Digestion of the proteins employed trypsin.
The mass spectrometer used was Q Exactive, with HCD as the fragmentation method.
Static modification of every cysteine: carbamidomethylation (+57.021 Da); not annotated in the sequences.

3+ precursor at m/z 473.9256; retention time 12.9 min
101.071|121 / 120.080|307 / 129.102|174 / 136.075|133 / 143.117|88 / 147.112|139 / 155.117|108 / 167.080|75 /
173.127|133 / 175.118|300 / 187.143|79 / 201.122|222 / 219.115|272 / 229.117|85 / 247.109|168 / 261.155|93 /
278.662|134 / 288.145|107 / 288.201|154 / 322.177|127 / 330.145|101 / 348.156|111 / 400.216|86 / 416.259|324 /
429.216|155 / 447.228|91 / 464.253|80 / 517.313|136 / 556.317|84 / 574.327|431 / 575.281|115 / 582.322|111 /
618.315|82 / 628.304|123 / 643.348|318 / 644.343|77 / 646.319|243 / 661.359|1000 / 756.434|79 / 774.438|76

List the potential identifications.
* M(ox)VTVQALSGTGALR 99%

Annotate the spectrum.
661.359 y7; 574.327 y6; 416.259 y4; 643.348 y7-H2O; 175.118 y1; 219.115 a2; 646.319 b6; 201.122 internal VT; 247.109 b2; 429.216 b4-H2O; 288.201 y2; 278.662 y6-H2O²⁺; 173.127 internal VT-CO; 322.177 y7-H2O²⁺; 628.304 b6-H2O; 101.071 immonium Q; 575.281 b5; 582.322 b6-CH4SO; 348.156 b3; 330.145 b3-H2O; 447.228 b4; 400.216 internal TVQA; 556.317 y6-H2O; 756.434 y8-H2O; 774.438 y8

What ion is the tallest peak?
The ion at m/z 661.359 is y7, corresponding to the last 7 residues (SGTGALR), charge 1+.

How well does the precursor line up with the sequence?
Computed m/z 473.9257, giving -0.1 ppm error.